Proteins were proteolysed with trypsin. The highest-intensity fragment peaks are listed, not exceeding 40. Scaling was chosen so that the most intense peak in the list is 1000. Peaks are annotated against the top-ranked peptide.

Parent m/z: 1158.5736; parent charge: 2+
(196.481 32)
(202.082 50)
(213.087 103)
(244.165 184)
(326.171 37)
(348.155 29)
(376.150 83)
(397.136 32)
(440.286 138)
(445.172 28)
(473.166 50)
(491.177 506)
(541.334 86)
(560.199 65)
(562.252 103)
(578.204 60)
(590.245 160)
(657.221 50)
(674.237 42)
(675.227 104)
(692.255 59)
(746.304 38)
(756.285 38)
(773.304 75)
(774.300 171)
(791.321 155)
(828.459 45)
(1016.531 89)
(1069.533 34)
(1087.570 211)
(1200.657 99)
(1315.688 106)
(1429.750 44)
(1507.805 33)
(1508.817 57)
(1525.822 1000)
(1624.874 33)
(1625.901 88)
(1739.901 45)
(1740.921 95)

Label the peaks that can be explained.
244.165 is y2, 440.286 is y4, 541.334 is y5, 828.459 is y7, 1016.531 is y9, 1087.570 is y10, 1200.657 is y11, 1315.688 is y12, 1525.822 is y14, 1624.874 is y15, 1739.901 is y16, 202.082 is b2, 692.255 is b6, 791.321 is b7, 1507.805 is y14-H2O, 397.136 is b4-NH3, 560.199 is b5-NH3, 674.237 is b6-H2O, 675.227 is b6-NH3, 773.304 is b7-H2O, 774.300 is b7-NH3, 213.087 is internal PD, 326.171 is internal PID, 376.150 is internal PDY, 491.177 is internal PDYD, 590.245 is internal PDYDV, 1508.817 is y14-H2O+i

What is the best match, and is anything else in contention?
NSPDYDVPIDIATSTWTPVPK
Posterior probability: 99%

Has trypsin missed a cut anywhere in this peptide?
Zero missed sites.